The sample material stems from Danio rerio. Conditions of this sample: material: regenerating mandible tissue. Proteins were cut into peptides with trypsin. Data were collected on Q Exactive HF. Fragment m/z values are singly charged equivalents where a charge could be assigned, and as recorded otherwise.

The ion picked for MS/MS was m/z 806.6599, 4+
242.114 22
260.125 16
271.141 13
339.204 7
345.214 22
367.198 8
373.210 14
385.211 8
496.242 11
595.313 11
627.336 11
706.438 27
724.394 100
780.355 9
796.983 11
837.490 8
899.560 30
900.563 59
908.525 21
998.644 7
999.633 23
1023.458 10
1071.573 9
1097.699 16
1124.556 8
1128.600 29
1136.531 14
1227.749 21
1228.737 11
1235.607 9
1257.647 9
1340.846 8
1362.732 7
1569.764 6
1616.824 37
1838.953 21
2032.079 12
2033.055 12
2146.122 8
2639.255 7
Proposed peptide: TTGIVLDAGDGVTH(cam)NVPVYEGYALPHAIMR, probability 25% or TTGIVLD(cam)AGDGVTHNVPVYEGYALPHAIMR, probability 5% or TTGIVLDAGD(cam)GVTHNVPVYEGYALPHAIMR, probability 5% or something unlisted, probability 65%
Measured neutral mass: 3222.610 Da
Peak identities, taking the likeliest candidate: 627.336 = y5 | 724.394 = y6 | 837.490 = y7 | 908.525 = y8 | 1071.573 = y9 | 1128.600 = y10 | 1257.647 = y11 | 1616.824 = y14 | 2639.255 = y24 | 260.125 = b3 | 373.210 = b4 | 242.114 = b3-H2O | 345.214 = a4